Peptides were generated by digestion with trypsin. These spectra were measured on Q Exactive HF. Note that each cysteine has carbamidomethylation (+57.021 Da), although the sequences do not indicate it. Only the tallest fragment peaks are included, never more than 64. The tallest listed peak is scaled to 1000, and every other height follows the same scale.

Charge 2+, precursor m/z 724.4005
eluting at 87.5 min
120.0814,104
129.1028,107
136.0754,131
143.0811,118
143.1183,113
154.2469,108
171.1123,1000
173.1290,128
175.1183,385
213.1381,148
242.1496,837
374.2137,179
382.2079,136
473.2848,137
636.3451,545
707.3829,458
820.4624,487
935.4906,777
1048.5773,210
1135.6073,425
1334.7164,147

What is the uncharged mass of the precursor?
Subtract 1.00728 from the m/z and multiply the result by 2: 1446.786 Da.

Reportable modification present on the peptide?
No modifications to list.

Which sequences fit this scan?
IGAASLDLAYVAAGR (confidence 0.99)

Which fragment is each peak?
136.0754,Y immonium
143.0811,int AA
143.1183,a2+
171.1123,b2+
175.1183,y1+
242.1496,b3+
374.2137,y4+
382.2079,b5-H2O+
473.2848,y5+
636.3451,y6+
707.3829,y7+
820.4624,y8+
935.4906,y9+
1048.5773,y10+
1135.6073,y11+

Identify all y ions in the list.
y1, y4, y5, y6, y7, y8, y9, y10 and y11.